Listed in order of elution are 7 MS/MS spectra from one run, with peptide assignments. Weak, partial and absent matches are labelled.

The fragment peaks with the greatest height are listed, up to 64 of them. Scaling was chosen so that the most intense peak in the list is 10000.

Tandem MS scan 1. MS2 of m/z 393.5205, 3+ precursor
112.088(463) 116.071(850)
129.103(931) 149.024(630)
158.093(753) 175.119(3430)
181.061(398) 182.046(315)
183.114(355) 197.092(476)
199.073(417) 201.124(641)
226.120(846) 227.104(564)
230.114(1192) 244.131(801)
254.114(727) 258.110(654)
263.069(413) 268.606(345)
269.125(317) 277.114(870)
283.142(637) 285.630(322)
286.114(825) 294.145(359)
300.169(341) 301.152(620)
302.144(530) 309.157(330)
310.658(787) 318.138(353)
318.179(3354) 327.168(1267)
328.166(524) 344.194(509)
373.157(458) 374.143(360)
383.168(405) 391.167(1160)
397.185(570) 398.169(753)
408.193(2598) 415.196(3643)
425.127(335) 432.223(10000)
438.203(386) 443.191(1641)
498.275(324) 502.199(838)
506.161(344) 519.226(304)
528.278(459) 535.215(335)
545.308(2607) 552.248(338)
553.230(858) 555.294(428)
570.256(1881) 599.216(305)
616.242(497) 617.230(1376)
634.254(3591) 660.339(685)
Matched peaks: 175.119: y1 +R, 318.179: y2 +E[Methyl], 432.223: y3 +N, 545.308: y4 +L, 660.339: y5 +D, 244.131: b2 +KD, 391.167: b3 +M[Oxidation], 519.226: b4 +Q, 634.254: b5 +D, 158.093: y1-NH3, 300.169: y2-H2O, 301.152: y2-NH3, 415.196: y3-NH3, 528.278: y4-NH3, 226.120: b2-H2O, 227.104: b2-NH3, 327.168: b3-CH4SO, 373.157: b3-H2O, 374.143: b3-NH3, 502.199: b4-NH3, 570.256: b5-CH4SO, 616.242: b5-H2O, 617.230: b5-NH3, 230.114: int NE[Methyl]-CO, 258.110: int NE[Methyl], 263.069: int DM[Oxidation], 506.161: int DM[Oxidation]QD, 112.088: imm R-NH3
Putative peptide: KDM[Oxidation]QDLNE[Methyl]R
Est. probability: 0.90
Alternatives: none close
Modifications: oxidation on M3 and methylation on E8; Share of listed intensity explained: 66%; Cleavages seen: 7 of 8; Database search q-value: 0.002

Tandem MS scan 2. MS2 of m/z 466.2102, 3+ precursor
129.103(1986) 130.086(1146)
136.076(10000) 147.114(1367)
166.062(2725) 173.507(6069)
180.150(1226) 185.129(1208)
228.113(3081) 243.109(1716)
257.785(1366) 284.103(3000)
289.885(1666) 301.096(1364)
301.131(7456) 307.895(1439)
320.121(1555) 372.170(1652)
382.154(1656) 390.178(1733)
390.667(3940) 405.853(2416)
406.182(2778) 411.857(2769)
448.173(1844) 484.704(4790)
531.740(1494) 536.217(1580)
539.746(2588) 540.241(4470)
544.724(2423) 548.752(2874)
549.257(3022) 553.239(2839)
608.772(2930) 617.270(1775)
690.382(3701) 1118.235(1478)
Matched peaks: 147.114: y1 +K, 548.752: y9++, 617.270: y10++ +H, 411.857: y10+++, 301.131: b2 +YH, 372.170: b3 +A, 448.173: b7++, 129.103: y1-H2O, 130.086: y1-NH3, 539.746: y9-H2O++, 540.241: y9-NH3++, 608.772: y10-NH3++, 136.076: imm Y, 549.257: y9++ iso1
Putative peptide: YHAIDQEQINK + a calcium ion in place of two protons (+37.947 Da) (site open)
Est. probability: 0.90
Alternatives: none close

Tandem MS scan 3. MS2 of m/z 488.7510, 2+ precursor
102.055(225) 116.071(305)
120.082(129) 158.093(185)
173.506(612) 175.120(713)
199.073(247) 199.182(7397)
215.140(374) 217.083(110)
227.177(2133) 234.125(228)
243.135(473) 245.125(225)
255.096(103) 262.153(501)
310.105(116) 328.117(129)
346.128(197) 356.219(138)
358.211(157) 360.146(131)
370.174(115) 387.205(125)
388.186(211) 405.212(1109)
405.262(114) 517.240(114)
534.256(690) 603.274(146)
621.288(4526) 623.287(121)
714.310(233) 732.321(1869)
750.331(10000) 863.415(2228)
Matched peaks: 175.120: y1 +R, 262.153: y2 +S, 405.212: y3 +E[Methyl], 534.256: y4 +E, 621.288: y5 +S, 750.331: y6 +E, 863.415: y7 +L, 227.177: b2 +LL, 356.219: b3 +E, 158.093: y1-NH3, 245.125: y2-NH3, 387.205: y3-H2O, 388.186: y3-NH3, 603.274: y5-H2O, 732.321: y6-H2O, 199.182: a2, 199.073: int ES-H2O, 215.140: int LE-CO, 217.083: int ES, 243.135: int LE, 328.117: int ESE-H2O, 346.128: int ESE, 102.055: imm E
Putative peptide: LLESEE[Methyl]SR
Est. probability: 0.90
Alternatives: none close
Modifications: methylation on E6; Share of listed intensity explained: 93%; Cleavages seen: 7 of 7; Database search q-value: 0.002

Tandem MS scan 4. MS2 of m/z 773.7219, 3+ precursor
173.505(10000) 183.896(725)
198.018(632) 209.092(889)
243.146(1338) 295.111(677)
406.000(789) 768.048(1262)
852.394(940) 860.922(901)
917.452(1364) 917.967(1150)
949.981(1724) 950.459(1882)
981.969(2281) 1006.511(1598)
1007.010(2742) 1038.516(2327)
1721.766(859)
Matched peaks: 860.922: y14++, 917.452: y15++ +I, 981.969: y16++ +E, 1038.516: y17++ +L, 243.146: b2 +NK, 852.394: y14-NH3++, 1006.511: y17-CH4SO++, 1007.010: y17-CH4SO++ iso1
Putative peptide: NKLEIQNSSIQEDM[Oxidation]NNLRR with an M+1 precursor
Est. probability: 0.60
Alternatives: something unlisted (0.40)

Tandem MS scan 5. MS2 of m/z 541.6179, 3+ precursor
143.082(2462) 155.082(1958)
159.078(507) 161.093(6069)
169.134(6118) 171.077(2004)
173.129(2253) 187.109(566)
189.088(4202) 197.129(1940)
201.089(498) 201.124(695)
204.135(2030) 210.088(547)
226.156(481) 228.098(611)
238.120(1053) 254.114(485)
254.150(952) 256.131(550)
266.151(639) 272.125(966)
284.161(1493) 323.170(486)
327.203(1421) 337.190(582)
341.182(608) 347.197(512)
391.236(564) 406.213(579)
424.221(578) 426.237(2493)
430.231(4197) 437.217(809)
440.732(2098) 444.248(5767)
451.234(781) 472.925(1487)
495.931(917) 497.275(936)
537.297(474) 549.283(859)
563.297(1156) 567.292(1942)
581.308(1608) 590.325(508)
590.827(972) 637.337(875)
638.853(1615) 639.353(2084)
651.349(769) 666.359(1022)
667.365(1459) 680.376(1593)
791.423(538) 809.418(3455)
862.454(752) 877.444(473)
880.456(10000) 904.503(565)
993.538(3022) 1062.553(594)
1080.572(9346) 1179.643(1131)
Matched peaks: 204.135: y2 +GK, 347.197: y3 +E[Methyl], 444.248: y4 +P, 581.308: y5 +H, 680.376: y6 +V, 809.418: y7 +E, 880.456: y8 +A, 440.732: y8++, 993.538: y9 +I, 497.275: y9++, 1080.572: y10 +S, 1179.643: y11 +V, 590.325: y11++, 638.853: y12++ +P, 667.365: y13++ +G, 189.088: b2 +TS, 187.109: y2-NH3, 426.237: y4-H2O, 563.297: y5-H2O, 862.454: y8-H2O, 171.077: b2-H2O, 272.125: b3-H2O, 161.093: a2, 155.082: int GP, 159.078: int TG, 169.134: int PV-CO, 173.129: int SI-CO, 197.129: int PV, 201.089: int AE, 201.124: int SI, 238.120: int TGP-H2O, 254.150: int GPV, 256.131: int TGP, 266.151: int PVS-H2O, 284.161: int PVS, 341.182: int GPVS, 437.217: int AEVH, 639.353: y12++ iso1
Putative peptide: TSTGPVSIAEVHPE[Methyl]GK
Est. probability: 0.85
Alternatives: something unlisted (0.15)
Modifications: methylation on E14; Share of listed intensity explained: 77%; Cleavages seen: 13 of 15; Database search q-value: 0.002

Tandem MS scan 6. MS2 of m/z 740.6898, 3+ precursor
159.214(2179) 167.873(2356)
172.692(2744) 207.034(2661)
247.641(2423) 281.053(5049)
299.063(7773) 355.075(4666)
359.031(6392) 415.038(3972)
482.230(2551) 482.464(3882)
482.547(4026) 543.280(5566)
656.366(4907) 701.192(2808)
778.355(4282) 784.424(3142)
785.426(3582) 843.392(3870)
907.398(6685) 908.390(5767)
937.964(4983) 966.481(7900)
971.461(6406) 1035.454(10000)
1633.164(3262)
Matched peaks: 778.355: y6, 907.398: y7 +E, 1035.454: y8 +Q, 543.280: b4, 656.366: b5 +I, 784.424: b6 +Q, 971.461: y8-CH4SO
Putative peptide: NK[Carboxymethyl]LEIQNSSIQEDM[Oxidation]NNLR
Est. probability: 0.35
Alternatives: something unlisted (0.65)

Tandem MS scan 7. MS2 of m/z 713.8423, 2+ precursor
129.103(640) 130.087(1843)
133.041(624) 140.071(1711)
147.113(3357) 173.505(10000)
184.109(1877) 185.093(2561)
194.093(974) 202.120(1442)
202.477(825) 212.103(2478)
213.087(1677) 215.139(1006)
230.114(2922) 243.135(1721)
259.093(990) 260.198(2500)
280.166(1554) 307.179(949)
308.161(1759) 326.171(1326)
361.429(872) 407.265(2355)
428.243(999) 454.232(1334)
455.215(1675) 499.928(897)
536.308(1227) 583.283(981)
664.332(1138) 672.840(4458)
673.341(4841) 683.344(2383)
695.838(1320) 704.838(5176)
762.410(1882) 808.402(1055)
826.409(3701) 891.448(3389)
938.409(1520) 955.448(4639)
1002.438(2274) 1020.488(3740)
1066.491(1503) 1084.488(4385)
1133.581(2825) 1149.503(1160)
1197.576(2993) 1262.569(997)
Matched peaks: 147.113: y1 +K, 260.198: y2 +L, 407.265: y3 +F, 536.308: y4 +E, 683.344: y5 +M[Oxidation], 826.409: y6 +E[Methyl], 955.448: y7 +E, 1084.488: y8 +E, 1197.576: y9 +L, 230.114: b2 +QT, 129.103: y1-H2O, 130.087: y1-NH3, 762.410: y6-CH4SO, 808.402: y6-H2O, 891.448: y7-CH4SO, 938.409: y7-NH3, 1020.488: y8-CH4SO, 1066.491: y8-H2O, 1133.581: y9-CH4SO, 212.103: b2-H2O, 213.087: b2-NH3, 326.171: b3-NH3, 454.232: b4-H2O, 455.215: b4-NH3, 1262.569: b10-H2O, 202.120: a2, 704.838: precursor-H2O++, 215.139: int TL, 243.135: int LE, 259.093: int EE
Putative peptide: QTLEEE[Methyl]M[Oxidation]EFLK
Est. probability: 0.90
Alternatives: none close
Modifications: methylation on E6 and oxidation on M7; Share of listed intensity explained: 62%; Cleavages seen: 9 of 10; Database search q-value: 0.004

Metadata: Origin (species): Mytilus edulis. The study examines a histidine-rich mussel foot protein (mefp-12) and its role in zinc-dependent assembly and curing of mussel adhesive plaques. Gel bands of mussel glue proteins were analysed by proteomics to identify proteins. Peptides were generated by digestion with trypsin. MS used: Orbitrap Fusion.